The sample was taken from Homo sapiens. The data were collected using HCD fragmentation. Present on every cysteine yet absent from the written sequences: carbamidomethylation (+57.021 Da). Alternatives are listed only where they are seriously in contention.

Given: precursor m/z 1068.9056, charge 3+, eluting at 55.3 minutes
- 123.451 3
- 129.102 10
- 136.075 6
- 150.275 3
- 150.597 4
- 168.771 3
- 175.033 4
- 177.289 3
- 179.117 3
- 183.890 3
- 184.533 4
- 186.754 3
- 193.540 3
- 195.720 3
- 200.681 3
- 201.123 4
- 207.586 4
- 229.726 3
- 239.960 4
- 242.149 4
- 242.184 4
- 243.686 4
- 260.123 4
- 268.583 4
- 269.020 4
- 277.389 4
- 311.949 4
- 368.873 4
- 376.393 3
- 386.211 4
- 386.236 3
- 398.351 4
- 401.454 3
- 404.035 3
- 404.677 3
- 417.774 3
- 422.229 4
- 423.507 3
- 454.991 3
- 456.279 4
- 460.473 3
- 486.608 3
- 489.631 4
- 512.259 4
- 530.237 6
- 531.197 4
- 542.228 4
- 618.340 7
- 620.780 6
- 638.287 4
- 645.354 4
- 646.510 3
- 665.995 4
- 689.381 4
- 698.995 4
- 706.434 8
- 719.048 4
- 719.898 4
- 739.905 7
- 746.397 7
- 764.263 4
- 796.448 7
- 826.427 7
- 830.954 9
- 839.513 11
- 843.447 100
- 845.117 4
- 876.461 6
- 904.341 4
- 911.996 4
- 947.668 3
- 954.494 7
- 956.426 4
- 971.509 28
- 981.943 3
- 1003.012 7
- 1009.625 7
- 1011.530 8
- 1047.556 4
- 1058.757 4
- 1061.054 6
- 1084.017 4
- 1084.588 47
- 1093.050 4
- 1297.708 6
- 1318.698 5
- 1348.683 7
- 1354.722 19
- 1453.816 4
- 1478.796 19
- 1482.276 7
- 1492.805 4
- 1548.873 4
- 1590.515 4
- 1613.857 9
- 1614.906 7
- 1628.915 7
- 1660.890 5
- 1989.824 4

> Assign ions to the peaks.
242.149 [internal QL]; 242.184 [b2+]; 422.229 [y9++]; 456.279 [b4+]; 618.340 [y6+]; 645.354 [b11-NH3++]; 689.381 [y7+]; 739.905 [b13++]; 746.397 [y8+]; 796.448 [b14++]; 826.427 [y9-NH3+]; 839.513 [b7+]; 843.447 [y9+]; 876.461 [b15++]; 954.494 [b17++]; 971.509 [y10+]; 1003.012 [b18-NH3++]; 1011.530 [b18++]; 1061.054 [b19++]; 1084.588 [y11+]; 1297.708 [y13+]; 1354.722 [y14+]; 1453.816 [y15+]; 1478.796 [b13+]; 1482.276 [y28++]; 1613.857 [y16+]

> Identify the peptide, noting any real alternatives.
LKDVNLRPEQLGDICVGNVLQPGAGAIMAR 99%

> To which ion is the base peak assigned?
m/z 843.447: y9+, the last 9 residues (PGAGAIMAR), charge 1+.

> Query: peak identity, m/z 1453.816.
At m/z 1453.816: y15+, corresponding to the last 15 residues (VGNVLQPGAGAIMAR), charge 1+.

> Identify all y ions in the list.
y6, y7, y8, y9, y10, y11, y13, y14, y15, y16 and y28.

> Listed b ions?
b2, b4, b7, b13, b14, b15, b17, b18 and b19.